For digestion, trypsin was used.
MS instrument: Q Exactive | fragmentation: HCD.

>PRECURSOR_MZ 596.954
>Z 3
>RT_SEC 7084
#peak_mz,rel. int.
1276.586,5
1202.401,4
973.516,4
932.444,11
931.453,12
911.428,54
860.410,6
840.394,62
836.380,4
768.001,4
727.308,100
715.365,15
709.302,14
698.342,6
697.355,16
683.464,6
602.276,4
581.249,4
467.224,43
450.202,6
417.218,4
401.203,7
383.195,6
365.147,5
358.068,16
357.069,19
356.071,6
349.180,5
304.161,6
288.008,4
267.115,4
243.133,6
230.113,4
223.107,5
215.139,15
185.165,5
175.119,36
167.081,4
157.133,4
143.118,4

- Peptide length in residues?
  Number of residues: 15.

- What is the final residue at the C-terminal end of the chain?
  That is arginine (R).

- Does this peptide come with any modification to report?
  No.

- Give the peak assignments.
  175.12  y1
304.16  y2
467.22  y3
727.31  y5
840.39  y6
911.43  y7
401.20  b4
715.37  b7
450.20  y3-NH3
709.30  y5-H2O
383.20  b4-H2O
697.36  b7-H2O
698.34  b7-NH3
860.41  b8-H2O
931.45  b9-H2O
932.44  b9-NH3
143.12  a2
215.14  int(EI-CO)
243.13  int(EI)
365.15  int(NSY)

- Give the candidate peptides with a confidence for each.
  LGTEINSYALEMYER (98%)